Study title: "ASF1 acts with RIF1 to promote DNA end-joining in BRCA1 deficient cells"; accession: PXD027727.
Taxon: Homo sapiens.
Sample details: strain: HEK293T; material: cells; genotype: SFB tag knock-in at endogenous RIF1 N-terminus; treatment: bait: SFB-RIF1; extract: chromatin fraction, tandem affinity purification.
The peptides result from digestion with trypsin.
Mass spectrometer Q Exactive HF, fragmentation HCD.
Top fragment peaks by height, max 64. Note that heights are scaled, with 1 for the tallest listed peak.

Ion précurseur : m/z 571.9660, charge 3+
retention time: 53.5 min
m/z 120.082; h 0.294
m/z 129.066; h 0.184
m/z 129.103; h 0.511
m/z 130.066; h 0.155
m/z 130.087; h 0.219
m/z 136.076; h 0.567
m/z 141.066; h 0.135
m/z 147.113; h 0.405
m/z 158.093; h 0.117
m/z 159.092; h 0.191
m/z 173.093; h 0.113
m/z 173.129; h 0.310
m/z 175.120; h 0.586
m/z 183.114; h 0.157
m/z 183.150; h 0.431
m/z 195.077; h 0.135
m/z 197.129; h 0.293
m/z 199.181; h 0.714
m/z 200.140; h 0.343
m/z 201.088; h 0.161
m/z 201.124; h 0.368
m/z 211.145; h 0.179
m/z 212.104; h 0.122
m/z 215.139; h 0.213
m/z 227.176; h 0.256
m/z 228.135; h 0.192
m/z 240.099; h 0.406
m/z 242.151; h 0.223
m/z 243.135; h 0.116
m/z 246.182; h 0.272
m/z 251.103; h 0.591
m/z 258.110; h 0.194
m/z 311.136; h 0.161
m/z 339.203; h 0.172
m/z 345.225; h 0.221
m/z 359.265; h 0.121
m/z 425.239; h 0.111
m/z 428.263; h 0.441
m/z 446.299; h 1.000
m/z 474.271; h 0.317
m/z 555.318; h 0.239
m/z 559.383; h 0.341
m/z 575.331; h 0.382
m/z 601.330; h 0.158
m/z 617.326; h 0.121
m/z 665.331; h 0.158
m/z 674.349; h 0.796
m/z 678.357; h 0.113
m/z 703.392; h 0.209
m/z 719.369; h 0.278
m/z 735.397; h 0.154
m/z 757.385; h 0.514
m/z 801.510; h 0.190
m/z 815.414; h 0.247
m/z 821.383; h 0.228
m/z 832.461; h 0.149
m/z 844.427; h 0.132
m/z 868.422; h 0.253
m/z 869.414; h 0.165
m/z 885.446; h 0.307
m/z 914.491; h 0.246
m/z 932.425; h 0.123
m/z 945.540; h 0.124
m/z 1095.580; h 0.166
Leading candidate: LIEQAPIQM[Oxidation]GE[Methyl]EAVR
Posterior probability: 85%
Other candidates: anything else (prob. 15%)
Modified residues: oxidation on M9 and methylation on E11 | Calculated mass: 1712.8767 Da | Intensity explained: 28% | Cleavages seen: 8 of 14 | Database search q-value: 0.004 | Protein's organism: Homo sapiens | Observed mass: 1712.876 Da | Residues the ladder does not order: E3-A5, P6-Q8, A13-V14
Annotation:
674.349 → y6
199.181 → a2
175.120 → y1
757.385 → y7-CH4SO
474.271 → y4
885.446 → y8-CH4SO
227.176 → b2
555.318 → b5
821.383 → y7
345.225 → y3
339.203 → internal PIQ
1095.580 → y10-CH4SO
932.425 → y8-NH3
617.326 → y5
158.093 → y1-NH3